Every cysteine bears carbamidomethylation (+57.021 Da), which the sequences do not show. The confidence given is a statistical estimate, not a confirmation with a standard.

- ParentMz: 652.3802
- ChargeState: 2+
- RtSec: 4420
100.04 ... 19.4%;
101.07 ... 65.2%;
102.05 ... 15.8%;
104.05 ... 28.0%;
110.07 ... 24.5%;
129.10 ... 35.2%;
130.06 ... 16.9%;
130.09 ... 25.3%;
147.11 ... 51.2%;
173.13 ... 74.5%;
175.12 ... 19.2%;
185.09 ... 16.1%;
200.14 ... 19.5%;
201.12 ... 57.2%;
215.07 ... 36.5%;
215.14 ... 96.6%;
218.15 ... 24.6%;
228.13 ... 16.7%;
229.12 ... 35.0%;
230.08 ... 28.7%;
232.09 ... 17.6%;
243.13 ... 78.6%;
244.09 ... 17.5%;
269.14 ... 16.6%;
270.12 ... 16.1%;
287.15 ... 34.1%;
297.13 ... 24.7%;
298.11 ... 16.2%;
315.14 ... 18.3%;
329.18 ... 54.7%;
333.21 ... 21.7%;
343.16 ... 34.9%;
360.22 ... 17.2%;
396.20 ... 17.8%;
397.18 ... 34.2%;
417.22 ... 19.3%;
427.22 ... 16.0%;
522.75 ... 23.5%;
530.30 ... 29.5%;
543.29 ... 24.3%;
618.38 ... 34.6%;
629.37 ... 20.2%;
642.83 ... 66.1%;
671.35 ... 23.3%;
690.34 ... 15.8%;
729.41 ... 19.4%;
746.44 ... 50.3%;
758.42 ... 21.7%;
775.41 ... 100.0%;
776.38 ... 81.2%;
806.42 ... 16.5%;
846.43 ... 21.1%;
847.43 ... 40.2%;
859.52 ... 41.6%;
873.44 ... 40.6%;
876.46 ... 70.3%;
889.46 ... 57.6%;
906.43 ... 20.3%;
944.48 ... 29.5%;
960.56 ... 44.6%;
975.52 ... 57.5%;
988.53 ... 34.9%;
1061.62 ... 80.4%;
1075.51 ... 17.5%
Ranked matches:
1. LETTLQTALSVK	99%
Modifications: none; Elemental formula: C57H102N14O20; Theoretical neutral mass: 1302.7395 Da; Precursor mass error: +4.9 ppm; Explained intensity: 28%; Backbone bonds with an ion: 6 of 11
Matched peaks:
147.11,y1 +K
333.21,y3 +SV
618.38,y6 +TAL
746.44,y7 +Q
859.52,y8 +L
1061.62,y10 +TT
243.13,b2 +LE
129.10,y1-H2O
130.09,y1-NH3
729.41,y7-NH3
427.22,b4-H2O
215.14,a2
101.07,Q immonium
102.05,E immonium
Another precursor seems to contribute: SLQVTPTAMLSR, 2+, precursor 652.36. Ions: y1 175.12, b2 201.12, b3 329.18, y7 775.41, y8 876.46, y9 975.52

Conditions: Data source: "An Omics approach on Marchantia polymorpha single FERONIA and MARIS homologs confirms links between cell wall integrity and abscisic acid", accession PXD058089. The sample was sourced from Marchantia polymorpha. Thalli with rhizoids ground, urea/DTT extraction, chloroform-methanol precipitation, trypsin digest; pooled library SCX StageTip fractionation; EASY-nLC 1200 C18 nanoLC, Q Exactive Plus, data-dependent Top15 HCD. Sample details: run type: fraction series; material: thallus with rhizoids; pooled conditions: Tak-1, Tak-2, Mpfer-1, Mpmri-1; extract: strong cation exchange fractionation; fraction: SCX fraction 5. The digestion used trypsin. MS2 spectra: HCD, acquired on Q Exactive Plus.